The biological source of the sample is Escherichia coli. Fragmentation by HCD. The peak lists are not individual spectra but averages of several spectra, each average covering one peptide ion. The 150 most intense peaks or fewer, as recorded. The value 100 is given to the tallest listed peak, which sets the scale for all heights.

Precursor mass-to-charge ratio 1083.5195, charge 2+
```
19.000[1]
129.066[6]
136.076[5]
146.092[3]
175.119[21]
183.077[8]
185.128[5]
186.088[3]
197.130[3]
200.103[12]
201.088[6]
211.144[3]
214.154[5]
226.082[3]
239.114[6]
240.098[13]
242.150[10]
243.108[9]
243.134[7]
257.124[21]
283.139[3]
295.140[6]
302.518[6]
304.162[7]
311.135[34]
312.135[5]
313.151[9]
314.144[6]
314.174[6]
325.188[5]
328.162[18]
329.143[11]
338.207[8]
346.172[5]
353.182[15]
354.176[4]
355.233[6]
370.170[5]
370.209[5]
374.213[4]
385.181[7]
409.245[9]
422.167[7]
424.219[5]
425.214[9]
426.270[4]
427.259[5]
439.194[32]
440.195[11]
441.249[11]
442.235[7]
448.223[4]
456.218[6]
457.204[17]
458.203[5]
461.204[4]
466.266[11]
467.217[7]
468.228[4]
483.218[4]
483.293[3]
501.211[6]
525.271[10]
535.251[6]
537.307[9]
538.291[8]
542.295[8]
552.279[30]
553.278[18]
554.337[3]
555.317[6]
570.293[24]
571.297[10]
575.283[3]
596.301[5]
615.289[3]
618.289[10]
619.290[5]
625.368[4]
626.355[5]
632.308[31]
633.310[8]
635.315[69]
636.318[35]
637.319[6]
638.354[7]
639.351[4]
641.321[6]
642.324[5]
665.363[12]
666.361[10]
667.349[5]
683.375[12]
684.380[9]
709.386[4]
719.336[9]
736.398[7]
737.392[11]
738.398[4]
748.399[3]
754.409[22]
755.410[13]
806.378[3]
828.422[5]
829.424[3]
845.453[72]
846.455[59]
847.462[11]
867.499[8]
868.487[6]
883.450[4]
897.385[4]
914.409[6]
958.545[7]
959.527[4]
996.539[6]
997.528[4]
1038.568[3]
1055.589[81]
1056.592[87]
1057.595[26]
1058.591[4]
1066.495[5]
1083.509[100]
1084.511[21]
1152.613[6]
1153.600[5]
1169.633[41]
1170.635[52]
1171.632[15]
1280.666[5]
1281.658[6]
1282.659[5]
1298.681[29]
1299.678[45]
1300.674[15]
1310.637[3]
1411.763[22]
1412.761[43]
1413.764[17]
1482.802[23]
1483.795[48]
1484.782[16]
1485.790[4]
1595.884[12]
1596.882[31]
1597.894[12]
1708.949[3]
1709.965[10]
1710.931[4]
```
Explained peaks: 1083.509 parent^2+, 439.194 b5-NH3, 632.308 y6, 440.195 b5-NH3 M+1, 243.108 b2, 719.336 y7, 633.310 y6 M+1, 385.181 b4, 314.144 b3, 914.409 b10, 456.218 b5, 535.251 y5, 136.076 immonium Y, 897.385 b10-NH3, 448.223 y4, 226.082 b2-NH3
Peptide: NQAAAMGGNVIYGISSPSQGML
P(correct): 90%
Runners-up: none close
Modifications: none
Share of listed intensity explained: 13%
Cleavages seen: 9 of 21
Protein: Uncharacterized protein YjeI (yjeI, P0AF70)
Location: 77-98
Taxon: Escherichia coli
Residues the ladder does not order: N1-Q2, M6-V10, I11-S15, Q19-L22